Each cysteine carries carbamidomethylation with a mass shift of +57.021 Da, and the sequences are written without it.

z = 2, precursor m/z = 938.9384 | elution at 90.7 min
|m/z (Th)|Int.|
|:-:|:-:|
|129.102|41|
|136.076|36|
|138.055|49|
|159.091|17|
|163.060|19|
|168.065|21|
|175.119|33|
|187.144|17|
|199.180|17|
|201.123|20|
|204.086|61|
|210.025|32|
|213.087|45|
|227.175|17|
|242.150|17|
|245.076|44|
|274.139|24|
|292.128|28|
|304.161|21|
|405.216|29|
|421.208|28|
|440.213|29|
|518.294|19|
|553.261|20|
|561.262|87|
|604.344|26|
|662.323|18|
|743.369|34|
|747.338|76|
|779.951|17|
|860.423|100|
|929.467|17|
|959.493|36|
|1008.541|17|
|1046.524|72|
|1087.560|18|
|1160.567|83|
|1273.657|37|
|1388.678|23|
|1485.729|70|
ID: EDFPDLNSVLWGAEER
Probability: 0.99
Mods: none | Calculated mass: 1875.8639 Da | Error: -0.9 ppm | From protein: Adipocyte enhancer-binding protein 1 (AEBP1, Q8IUX7) | Order not shown by the fragments: E1-D2, G12-E14
Assignments:
- 159.091: imm. W
- 175.119: y1+
- 213.087: internal PD
- 245.076: b2+
- 304.161: y2+
- 440.213: internal PDLN
- 561.262: y5+
- 743.369: y13++
- 747.338: y6+
- 860.423: y7+
- 959.493: y8+
- 1046.524: y9+
- 1160.567: y10+
- 1273.657: y11+
- 1388.678: y12+
- 1485.729: y13+

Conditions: Sample origin: Homo sapiens. The sample: material: lung tissue; clinical group: adjacent non-malignant lung tissue; method: nanoLC-MS/MS, Q Exactive Plus, data-dependent, label-free. The technique used to fragment the peptides was HCD.